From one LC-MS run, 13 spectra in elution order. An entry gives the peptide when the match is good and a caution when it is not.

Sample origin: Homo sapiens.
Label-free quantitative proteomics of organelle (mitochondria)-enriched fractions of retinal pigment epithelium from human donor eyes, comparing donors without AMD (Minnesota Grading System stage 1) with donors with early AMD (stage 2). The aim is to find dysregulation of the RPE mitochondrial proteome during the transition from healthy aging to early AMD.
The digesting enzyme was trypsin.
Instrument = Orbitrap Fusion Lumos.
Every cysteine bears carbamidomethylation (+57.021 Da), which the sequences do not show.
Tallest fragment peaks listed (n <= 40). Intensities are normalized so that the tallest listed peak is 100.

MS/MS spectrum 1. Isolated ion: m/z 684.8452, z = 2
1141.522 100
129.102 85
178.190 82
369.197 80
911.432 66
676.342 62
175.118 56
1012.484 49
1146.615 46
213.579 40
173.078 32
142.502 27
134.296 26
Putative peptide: KVETGQIEN[+0.9840]GHR, probability 90%
Modified residues: deamidation on N9
Chemical formula: C56H93N19O21
Backbone bonds with an ion: 5 of 11
Organism: Homo sapiens
Identified fragments: 1141.52 (y10), 369.20 (y3), 911.43 (y8), 676.34 (precursor-NH3²⁺), 175.12 (y1), 1012.48 (y9)

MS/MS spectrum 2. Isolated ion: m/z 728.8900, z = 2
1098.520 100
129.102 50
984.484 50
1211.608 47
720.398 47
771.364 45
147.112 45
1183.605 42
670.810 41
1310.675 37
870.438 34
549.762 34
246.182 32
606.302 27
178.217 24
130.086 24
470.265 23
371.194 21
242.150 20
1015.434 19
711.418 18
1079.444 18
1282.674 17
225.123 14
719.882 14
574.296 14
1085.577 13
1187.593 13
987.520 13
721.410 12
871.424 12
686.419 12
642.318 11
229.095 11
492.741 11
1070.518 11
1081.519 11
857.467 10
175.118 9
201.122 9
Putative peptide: IRNEEEVNNLVK, probability 99%
Modified residues: none
Chemical formula: C61H105N19O22
Backbone bonds with an ion: 8 of 11
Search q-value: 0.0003
Organism: Homo sapiens
Termini: one end was not made by the enzyme
Identified fragments: 1098.52 (b9), 129.10 (y1-H2O), 984.48 (b8), 1211.61 (b10), 771.36 (b6), 147.11 (y1), 1183.61 (a10), 1310.68 (b11), 870.44 (b7), 549.76 (b9²⁺), 246.18 (y2), 606.30 (b10²⁺), 130.09 (y1-NH3), 1282.67 (a11), 719.88 (precursor-H2O²⁺), 1187.59 (y10), 686.42 (y6), 642.32 (b5), 229.10 (int. NN), 492.74 (b8²⁺), 1070.52 (a9)

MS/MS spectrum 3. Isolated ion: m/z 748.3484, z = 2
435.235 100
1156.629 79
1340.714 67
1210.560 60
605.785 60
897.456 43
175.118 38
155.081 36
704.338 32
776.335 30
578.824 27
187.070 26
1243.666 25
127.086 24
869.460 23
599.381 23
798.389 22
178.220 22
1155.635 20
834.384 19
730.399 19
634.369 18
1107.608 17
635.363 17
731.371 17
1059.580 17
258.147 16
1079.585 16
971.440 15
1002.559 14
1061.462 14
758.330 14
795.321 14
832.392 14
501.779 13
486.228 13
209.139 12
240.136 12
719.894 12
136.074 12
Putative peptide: GEVPGSHQGPDPYR, probability 90%
Modified residues: none
Chemical formula: C64H94N20O22
Backbone bonds with an ion: 6 of 13
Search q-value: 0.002
Organism: Homo sapiens
Termini: one end was not made by the enzyme
Identified fragments: 435.24 (y3), 1210.56 (y11), 605.79 (y11²⁺), 175.12 (y1), 704.34 (y6), 187.07 (b2), 258.15 (a3), 1061.46 (b11), 832.39 (y7), 136.07 (immonium Y)

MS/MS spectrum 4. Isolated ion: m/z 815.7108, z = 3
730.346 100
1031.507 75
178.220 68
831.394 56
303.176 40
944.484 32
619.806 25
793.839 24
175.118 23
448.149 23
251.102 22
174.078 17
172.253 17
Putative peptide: LCHAQSRSMN[+0.9840]DISLTPNTDQR, probability 75%; or LCHAQ[+0.9840]SRSMNDISLTPNTDQR, probability 15%
Organism: Homo sapiens
Identified fragments (first sequence): 730.35 (y6), 1031.51 (y9), 831.39 (y7), 303.18 (y2), 944.48 (y8), 175.12 (y1)

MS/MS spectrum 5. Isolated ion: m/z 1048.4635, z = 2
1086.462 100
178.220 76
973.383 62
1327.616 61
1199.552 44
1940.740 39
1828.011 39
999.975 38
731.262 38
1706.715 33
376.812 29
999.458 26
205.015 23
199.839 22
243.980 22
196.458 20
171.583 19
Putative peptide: no confident match

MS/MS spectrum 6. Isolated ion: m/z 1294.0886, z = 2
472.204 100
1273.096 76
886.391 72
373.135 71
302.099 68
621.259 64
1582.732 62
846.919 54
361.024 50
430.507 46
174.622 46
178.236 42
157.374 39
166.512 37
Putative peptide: DEGAVISQISDISN[+0.9840]RDGHATDEEK, probability 45%; or DEGAVISQ[+0.9840]ISDISNRDGHATDEEK, probability 15%
Identified fragments (first sequence): 472.20 (b5), 886.39 (y8), 373.14 (b4), 302.10 (b3)

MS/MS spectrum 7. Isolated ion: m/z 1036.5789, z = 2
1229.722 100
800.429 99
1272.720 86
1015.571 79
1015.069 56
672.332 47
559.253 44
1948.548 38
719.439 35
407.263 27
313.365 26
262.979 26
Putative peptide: KEWDLKPIADRAQ[+0.9840]IFLK, probability 65%
Identified fragments: 800.43 (b6), 1272.72 (y11), 672.33 (b5), 559.25 (b4), 407.26 (y3)

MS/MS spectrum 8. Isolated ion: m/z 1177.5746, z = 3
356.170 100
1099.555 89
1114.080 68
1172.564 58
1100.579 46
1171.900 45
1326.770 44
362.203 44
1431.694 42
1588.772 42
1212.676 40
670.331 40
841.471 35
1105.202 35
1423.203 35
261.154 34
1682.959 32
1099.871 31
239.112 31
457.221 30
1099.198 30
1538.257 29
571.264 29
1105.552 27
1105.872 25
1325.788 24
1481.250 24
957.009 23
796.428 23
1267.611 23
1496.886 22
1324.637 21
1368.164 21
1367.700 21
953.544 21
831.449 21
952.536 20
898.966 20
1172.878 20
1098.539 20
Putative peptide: FAHTNVESLVNEYDDN[+0.9840]GEGIILFRPSHLTNK, probability 35%
Identified fragments: 356.17 (b3), 1171.90 (precursor-NH3³⁺), 362.20 (y3), 1212.68 (y10), 670.33 (b6), 841.47 (y15²⁺), 261.15 (y2), 457.22 (b4), 571.26 (b5), 1325.79 (y11), 796.43 (y7), 1324.64 (b12-NH3), 1368.16 (b24²⁺), 953.54 (y8 13C), 952.54 (y8), 1098.54 (b10)

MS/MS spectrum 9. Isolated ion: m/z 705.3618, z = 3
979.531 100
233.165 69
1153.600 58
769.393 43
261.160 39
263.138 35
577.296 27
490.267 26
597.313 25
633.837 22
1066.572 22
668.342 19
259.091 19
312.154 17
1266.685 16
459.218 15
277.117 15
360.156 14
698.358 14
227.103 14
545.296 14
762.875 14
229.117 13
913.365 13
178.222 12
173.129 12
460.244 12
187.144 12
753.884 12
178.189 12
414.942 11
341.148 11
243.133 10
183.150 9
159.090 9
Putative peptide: LFETVEELSSPLTAHVT[+27.9949]GR, probability 85%
Modified residues: formylation on T17
Chemical formula: C93H148N24O32
Backbone bonds with an ion: 11 of 18
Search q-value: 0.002
Organism: Homo sapiens
Identified fragments: 979.53 (y9), 233.17 (a2), 1153.60 (y11), 769.39 (y7), 261.16 (b2), 577.30 (y11²⁺), 490.27 (y9²⁺), 597.31 (y5), 633.84 (y12²⁺), 1066.57 (y10), 668.34 (y6), 259.09 (int. EE), 1266.69 (y12), 277.12 (int. FE), 698.36 (y13²⁺), 762.88 (y14²⁺), 229.12 (int. VE), 460.24 (y4), 753.88 (y14-H2O²⁺), 243.13 (int. EL)

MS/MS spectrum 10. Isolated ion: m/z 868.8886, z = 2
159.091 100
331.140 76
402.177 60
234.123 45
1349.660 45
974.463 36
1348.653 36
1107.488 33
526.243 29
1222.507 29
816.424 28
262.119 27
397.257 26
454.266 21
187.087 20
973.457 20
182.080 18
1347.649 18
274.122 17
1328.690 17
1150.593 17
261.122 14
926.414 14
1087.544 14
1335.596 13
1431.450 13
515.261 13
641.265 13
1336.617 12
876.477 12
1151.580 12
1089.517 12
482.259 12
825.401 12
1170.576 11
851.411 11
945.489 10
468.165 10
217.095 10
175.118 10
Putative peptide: SGWAIDPFGHSPTMAY, probability 90%
Modified residues: none
Chemical formula: C80H109N19O23S
Backbone bonds with an ion: 5 of 15
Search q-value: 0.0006
Organism: Homo sapiens
Termini: one end was not made by the enzyme
Identified fragments: 159.09 (immonium W), 331.14 (b3), 402.18 (b4), 1107.49 (y10), 1222.51 (y11), 182.08 (y1), 1335.60 (y12), 515.26 (b5)

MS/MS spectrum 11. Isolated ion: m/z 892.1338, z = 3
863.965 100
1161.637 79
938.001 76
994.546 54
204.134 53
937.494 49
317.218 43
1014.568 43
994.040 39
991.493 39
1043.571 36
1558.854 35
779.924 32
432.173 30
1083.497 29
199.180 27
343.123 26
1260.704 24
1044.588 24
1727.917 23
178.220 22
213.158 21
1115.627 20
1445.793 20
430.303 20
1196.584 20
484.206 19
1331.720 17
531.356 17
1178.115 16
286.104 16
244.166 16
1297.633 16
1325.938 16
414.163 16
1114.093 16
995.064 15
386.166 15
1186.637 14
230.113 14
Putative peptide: DSTGAR[+0.9840]VIFPAAEDKDQDLITIIGK, probability 90%
Modified residues: citrullination on R6
Chemical formula: C117H192N30O41
Backbone bonds with an ion: 11 of 24
Organism: Homo sapiens
Identified fragments: 863.97 (y16²⁺), 938.00 (y17²⁺ 13C), 994.55 (y18²⁺ 13C), 204.13 (y2), 937.49 (y17²⁺), 317.22 (y3), 994.04 (y18²⁺), 1043.57 (y19²⁺), 779.92 (y14²⁺), 432.17 (b5), 343.12 (b4-H2O), 213.16 (int. VI), 1115.63 (y10), 430.30 (y4), 484.21 (int. PAAED), 531.36 (y5), 286.10 (b3-H2O), 414.16 (b5-H2O), 230.11 (int. TGA)

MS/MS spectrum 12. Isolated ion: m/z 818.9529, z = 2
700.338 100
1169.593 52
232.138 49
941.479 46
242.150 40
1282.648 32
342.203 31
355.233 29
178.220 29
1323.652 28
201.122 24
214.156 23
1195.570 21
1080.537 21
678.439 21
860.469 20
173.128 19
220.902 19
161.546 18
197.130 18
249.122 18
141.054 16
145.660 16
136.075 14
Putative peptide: QLLLDILQPQQN[+0.9840]GR, probability 85%
Modified residues: deamidation on N12
Chemical formula: C71H121N21O23
Backbone bonds with an ion: 6 of 13
Organism: Homo sapiens
Identified fragments: 700.34 (y6), 1169.59 (y10), 232.14 (y2), 941.48 (y8), 242.15 (b2), 342.20 (int. LLD), 355.23 (b3), 214.16 (a2)

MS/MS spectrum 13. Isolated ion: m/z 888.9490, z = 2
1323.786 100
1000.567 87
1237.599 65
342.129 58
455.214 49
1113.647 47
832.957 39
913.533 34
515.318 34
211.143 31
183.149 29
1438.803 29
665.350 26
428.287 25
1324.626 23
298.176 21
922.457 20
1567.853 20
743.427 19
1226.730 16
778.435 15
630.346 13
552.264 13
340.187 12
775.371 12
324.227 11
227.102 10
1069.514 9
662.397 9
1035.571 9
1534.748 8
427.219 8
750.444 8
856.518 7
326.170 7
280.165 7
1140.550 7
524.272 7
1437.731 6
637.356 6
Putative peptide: ELPLSPAFFGED[-18.0106]GIFR, probability 75%; or ELPLSPAFFGE[-18.0106]DGIFR, probability 10%
The doubt is over which residue is modified.
Organism: Homo sapiens
Identified fragments (first sequence): 1237.60 (y11), 1324.63 (y12), 922.46 (y8), 340.19 (b3), 775.37 (y7), 1069.51 (y9), 1534.75 (y14), 1140.55 (y10), 1437.73 (y13), 637.36 (b6)